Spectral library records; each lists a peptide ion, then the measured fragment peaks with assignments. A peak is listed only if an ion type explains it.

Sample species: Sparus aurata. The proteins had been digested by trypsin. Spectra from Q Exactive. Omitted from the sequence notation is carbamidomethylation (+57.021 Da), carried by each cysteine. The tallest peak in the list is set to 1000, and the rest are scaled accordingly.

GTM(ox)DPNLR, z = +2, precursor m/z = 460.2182
<peaks>
[70.066,220] "imm. P"
[74.060,181] "imm. T"
[86.097,228] "imm. L/I"
[88.039,93] "imm. D"
[131.081,320] "a2+"
[141.065,94] "b2-H2O+"
[159.076,320] "b2+"
[175.118,372] "y1+"
[250.151,80] "y4++"
[288.100,60] "b3-H2O+"
[288.202,54] "y2+"
[349.183,223] "y6-CH4SO++"
[372.177,63] "y6-H2O++"
[381.182,46] "y6++"
[402.244,58] "y3+"
[403.126,55] "b4-H2O+"
[428.218,63] "p-CH4SO++"
[451.212,88] "p-H2O++"
[482.270,55] "y4-NH3+"
[499.296,1000] "y4+"
[614.322,239] "y5+"
[697.357,108] "y6-CH4SO+"
[761.357,129] "y6+"
</peaks>
P(correct): 99%

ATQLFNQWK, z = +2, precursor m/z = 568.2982
<peaks>
[84.045,402] "imm. Q-NH3"
[84.081,329] "imm. K-NH3"
[86.097,1000] "imm. L/I"
[87.055,54] "imm. N"
[101.071,957] "imm. Q"
[120.080,720] "imm. F"
[129.102,399] "y1-H2O+"
[130.086,240] "y1-NH3+"
[145.096,397] "a2+"
[147.112,470] "y1+"
[155.081,424] "b2-H2O+"
[159.091,266] "imm. W"
[173.091,294] "b2+"
[212.102,117] "int. TQ-H2O"
[214.154,124] "int. QL-CO"
[230.112,178] "int. TQ"
[233.163,69] "int. LF-CO"
[242.148,75] "int. QL"
[243.107,139] "int. NQ"
[261.157,61] "int. LF"
[262.117,92] "int. FN"
[283.138,407] "b3-H2O+"
[301.149,198] "b3+"
[316.164,47] "y2-NH3+"
[333.190,353] "y2+"
[361.682,43] "y5++"
[390.175,124] "int. FNQ"
[414.232,40] "b4+"
[443.238,88] "y3-H2O+"
[444.216,100] "y3-NH3+"
[461.247,108] "y3+"
[503.258,74] "int. QLFN"
[558.264,102] "y4-NH3+"
[575.290,317] "y4+"
[576.251,39] "int. FNQW"
[705.327,80] "y5-NH3+"
[722.357,609] "y5+"
[818.414,49] "y6-NH3+"
[835.441,451] "y6+"
[946.471,162] "y7-NH3+"
[963.498,117] "y7+"
</peaks>
P(correct): 99%

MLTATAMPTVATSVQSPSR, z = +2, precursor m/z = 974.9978
<peaks>
[155.080,18] "int. TA-H2O"
[173.091,34] "int. TA"
[175.118,27] "y1+"
[181.097,25] "int. PT-H2O"
[185.091,29] "int. SP"
[199.106,21] "int. PT"
[215.138,15] "int. LT"
[217.136,54] "a2+"
[226.118,20] "int. ATA-H2O"
[244.128,17] "int. ATA"
[245.131,44] "b2+"
[256.128,58] "int. TAT-H2O"
[274.138,21] "int. TAT"
[286.120,22] "int. TAM-H2O"
[304.131,28] "int. TAM"
[342.176,21] "y3-NH3+"
[345.175,34] "int. TATA"
[359.202,36] "y3+"
[369.213,16] "int. PTVA"
[399.205,48] "b4-H2O+"
[417.216,26] "b4+"
[446.235,37] "y4+"
[500.253,45] "b5-H2O+"
[518.265,20] "b5+"
[571.289,99] "b6-H2O+"
[574.294,18] "y5+"
[589.301,43] "b6+"
[615.329,17] "y12++"
[702.327,43] "b7-H2O+"
[760.393,22] "y7+"
[861.440,43] "y8+"
[932.474,111] "y9+"
[1031.544,29] "y10+"
[1132.592,45] "y11+"
[1211.633,17] "y12-H2O+"
[1212.625,21] "y12-NH3+"
[1229.643,1000] "y12+"
[1360.684,215] "y13+"
[1431.721,142] "y14+"
[1532.778,60] "y15+"
[1603.805,17] "y16+"
</peaks>
P(correct): 99%

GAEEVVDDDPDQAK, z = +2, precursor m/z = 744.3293
<peaks>
[129.065,564] "b2+"
[129.102,204] "y1-H2O+"
[130.086,63] "y1-NH3+"
[147.112,221] "y1+"
[173.091,44] "int. AE-CO"
[200.102,45] "int. QA"
[200.138,70] "y2-H2O+"
[201.085,118] "int. AE"
[201.122,77] "y2-NH3+"
[213.086,91] "int. DP"
[218.148,158] "y2+"
[229.117,78] "int. EV"
[230.112,132] "a3+"
[241.080,181] "int. EE-H2O"
[258.107,369] "b3+"
[259.091,363] "int. EE"
[328.196,73] "y3-H2O+"
[329.180,145] "y3-NH3+"
[330.128,74] "int. AEE"
[340.149,83] "int. EEV-H2O"
[341.143,178] "int. PDQ"
[346.206,192] "y3+"
[358.159,126] "int. EEV"
[359.154,88] "a4+"
[369.138,61] "b4-H2O+"
[387.148,503] "b4+"
[412.180,84] "int. PDQA"
[458.222,148] "a5+"
[461.235,53] "y4+"
[468.206,60] "b5-H2O+"
[486.216,261] "b5+"
[540.270,49] "y5-H2O+"
[541.255,52] "y5-NH3+"
[558.284,1000] "y5+"
[585.284,72] "b6+"
[673.310,200] "y6+"
[788.335,210] "y7+"
[903.362,463] "y8+"
[1002.431,789] "y9+"
[1101.500,221] "y10+"
[1230.535,61] "y11+"
</peaks>
P(correct): 99%

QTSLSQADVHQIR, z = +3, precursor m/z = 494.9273
<peaks>
[110.071,676] "imm. H"
[158.092,133] "y1-NH3+"
[173.128,720] "int. SL-CO"
[175.118,724] "y1+"
[198.086,80] "int. SQ-H2O"
[201.122,285] "int. SL"
[202.118,130] "a2+"
[212.102,297] "b2-H2O+"
[213.086,189] "b2-NH3+"
[216.097,540] "int. SQ"
[230.112,145] "b2+"
[237.133,108] "int. VH"
[277.162,635] "y4++"
[287.133,98] "int. SQA"
[288.201,230] "y2+"
[326.696,501] "y5++"
[402.159,110] "int. SQAD"
[412.217,159] "b4-H2O+"
[416.259,693] "y3+"
[419.728,306] "y7++"
[474.752,253] "y8-H2O++"
[475.244,355] "y8-NH3++"
[483.757,120] "y8++"
[488.921,308] "p-H2O+++"
[499.247,83] "b5-H2O+"
[518.266,94] "y9-H2O++"
[527.272,661] "y9++"
[553.318,1000] "y4+"
[583.813,95] "y10++"
[652.385,551] "y5+"
[767.411,633] "y6+"
[813.369,331] "b8-H2O+"
[838.448,811] "y7+"
[966.509,105] "y8+"
[1053.537,233] "y9+"
</peaks>
P(correct): 99%